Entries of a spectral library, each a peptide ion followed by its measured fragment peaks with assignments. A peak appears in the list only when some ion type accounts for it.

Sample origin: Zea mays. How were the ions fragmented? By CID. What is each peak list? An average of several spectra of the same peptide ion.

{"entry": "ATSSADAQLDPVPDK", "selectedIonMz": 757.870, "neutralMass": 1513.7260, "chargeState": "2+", "peaks": [[242.105,148,"b3-18"],[329.140,205,"b4-18"],[347.150,179,"b4"],[359.186,999,"y3"],[400.177,177,"b5-18"],[533.208,353,"b6"],[555.306,833,"y5"],[604.255,269,"b7"],[670.333,448,"y6"],[671.820,320,"y13^2"],[732.308,237,"b8"],[748.853,208,"precursor-18^2"],[749.351,532,"precursor-17^2"],[783.414,507,"y7"],[911.477,519,"y8"],[960.411,282,"b10"],[982.502,401,"y9"],[1097.530,496,"y10"],[1156.536,466,"b12"],[1168.570,277,"y11"],[1342.633,208,"y13"]]}
P(correct): 99%